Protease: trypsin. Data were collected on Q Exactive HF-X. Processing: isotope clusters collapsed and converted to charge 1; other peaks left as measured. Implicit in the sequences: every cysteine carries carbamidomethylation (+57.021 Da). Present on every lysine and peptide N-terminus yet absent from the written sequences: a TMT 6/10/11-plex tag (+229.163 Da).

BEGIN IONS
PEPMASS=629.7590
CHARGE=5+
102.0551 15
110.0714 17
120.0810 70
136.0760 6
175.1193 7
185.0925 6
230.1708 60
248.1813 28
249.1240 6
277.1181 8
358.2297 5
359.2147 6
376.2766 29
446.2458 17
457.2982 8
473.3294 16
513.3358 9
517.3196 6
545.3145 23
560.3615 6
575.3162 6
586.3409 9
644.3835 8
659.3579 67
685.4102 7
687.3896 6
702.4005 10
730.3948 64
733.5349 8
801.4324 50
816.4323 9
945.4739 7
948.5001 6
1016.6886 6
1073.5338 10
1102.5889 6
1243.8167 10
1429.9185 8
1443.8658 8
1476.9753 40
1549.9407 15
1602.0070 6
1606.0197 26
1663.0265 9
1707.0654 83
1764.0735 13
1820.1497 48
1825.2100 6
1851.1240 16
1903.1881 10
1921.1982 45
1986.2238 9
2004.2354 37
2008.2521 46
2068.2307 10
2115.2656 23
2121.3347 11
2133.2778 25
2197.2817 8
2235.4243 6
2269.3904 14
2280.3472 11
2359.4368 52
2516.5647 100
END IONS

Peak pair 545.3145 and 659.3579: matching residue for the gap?
Spacing 114.0434 -> asparagine (N), residue mass 114.0429.

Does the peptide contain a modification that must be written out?
Yes. What should be reported: oxidation on M9.

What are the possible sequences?
ESVNAAFEM(ox)TLTEGSKLEKK (near certain)

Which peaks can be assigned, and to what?
102.0551 = E immonium | 120.0810 = F immonium | 230.1708 = intact tag | 249.1240 = internal FE-CO | 277.1181 = internal FE | 359.2147 = b1 | 376.2766 = y1 | 446.2458 = b2 | 517.3196 = a3 | 545.3145 = b3 | 659.3579 = b4 | 702.4005 = a5 | 730.3948 = b5 | 733.5349 = y2 | 801.4324 = b6 | 948.5001 = b7 | 1476.9753 = y7 | 1606.0197 = y8 | 1707.0654 = y9 | 1820.1497 = y10 | 1903.1881 = y11-H2O | 1921.1982 = y11 | 2004.2354 = y12-CH4SO | 2068.2307 = y12 | 2133.2778 = y13-CH4SO | 2197.2817 = y13 | 2280.3472 = y14-CH4SO

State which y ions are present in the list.
y1, y2, y7, y8, y9, y10, y11, y12 and y13.

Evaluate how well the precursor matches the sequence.
By calculation the m/z is 629.7585, which means an error of +0.8 ppm.